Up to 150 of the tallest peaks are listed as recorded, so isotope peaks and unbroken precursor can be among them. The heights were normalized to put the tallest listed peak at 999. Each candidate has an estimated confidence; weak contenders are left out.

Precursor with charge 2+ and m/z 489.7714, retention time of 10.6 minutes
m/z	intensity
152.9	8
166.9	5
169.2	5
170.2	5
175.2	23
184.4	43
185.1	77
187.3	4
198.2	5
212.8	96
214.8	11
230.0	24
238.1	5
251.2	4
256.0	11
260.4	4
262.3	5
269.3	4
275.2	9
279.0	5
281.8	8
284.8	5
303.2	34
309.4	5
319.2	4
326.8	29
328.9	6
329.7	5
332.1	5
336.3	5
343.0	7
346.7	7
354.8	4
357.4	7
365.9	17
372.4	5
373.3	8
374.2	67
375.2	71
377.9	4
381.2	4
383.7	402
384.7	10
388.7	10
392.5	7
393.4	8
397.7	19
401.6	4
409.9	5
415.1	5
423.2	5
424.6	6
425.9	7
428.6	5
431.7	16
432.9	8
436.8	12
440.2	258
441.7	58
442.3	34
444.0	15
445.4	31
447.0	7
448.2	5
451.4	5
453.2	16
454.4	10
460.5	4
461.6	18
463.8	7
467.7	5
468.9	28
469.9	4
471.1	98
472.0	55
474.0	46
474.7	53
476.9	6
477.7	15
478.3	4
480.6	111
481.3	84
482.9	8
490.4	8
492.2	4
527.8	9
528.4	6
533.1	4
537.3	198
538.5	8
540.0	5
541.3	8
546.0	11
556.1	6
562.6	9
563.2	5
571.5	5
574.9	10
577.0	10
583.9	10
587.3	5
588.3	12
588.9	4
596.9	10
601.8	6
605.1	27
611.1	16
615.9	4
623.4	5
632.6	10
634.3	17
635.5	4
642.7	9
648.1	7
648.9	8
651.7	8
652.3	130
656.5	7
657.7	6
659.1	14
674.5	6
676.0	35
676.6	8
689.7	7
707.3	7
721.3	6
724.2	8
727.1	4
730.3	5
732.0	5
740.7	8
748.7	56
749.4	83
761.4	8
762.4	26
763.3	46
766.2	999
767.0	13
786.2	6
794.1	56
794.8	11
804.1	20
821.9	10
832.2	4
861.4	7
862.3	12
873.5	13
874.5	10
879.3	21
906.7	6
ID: VINDYAKR
Posterior probability: 0.99
Other possibilities: -
Precursor error: -1.2 ppm
Bond coverage: 7 of 7
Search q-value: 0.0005
Peaks accounted for: 766.2 is y6; 383.7 is y6^2+; 440.2 is y7^2+; 537.3 is y4; 652.3 is y5; 480.6 is parent-H2O^2+; 749.4 is y6-NH3; 185.1 is a2; 374.2 is y3; 442.3 is b4; 303.2 is y2; 326.8 is y5^2+; 605.1 is b5; 175.2 is y1; 879.3 is y7; 538.5 is y4 iso1

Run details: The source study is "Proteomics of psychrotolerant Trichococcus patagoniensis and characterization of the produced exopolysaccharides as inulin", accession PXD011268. The biological source of the sample is Trichococcus patagoniensis. The study examines cold adaptation in the psychrotolerant bacterium Trichococcus patagoniensis, which grows best at 30 °C but can grow below 0 °C and produces exopolysaccharide in the cold. Proteomes of cells grown at 0 °C and 30 °C were compared in quadruplicate cultures. Each sample was split into 4 gel slices, and the exopolysaccharide was characterised. Sample details: strain: DSM 18806T; material: cells; treatment: growth at 30 °C; extract: French press lysate, in-gel tryptic digest; fraction: gel slice a. Protease used: trypsin. The measurements used LTQ Orbitrap as the mass spectrometer and CID for fragmentation. Low-resolution MS/MS; allow 0.5 m/z on fragment masses.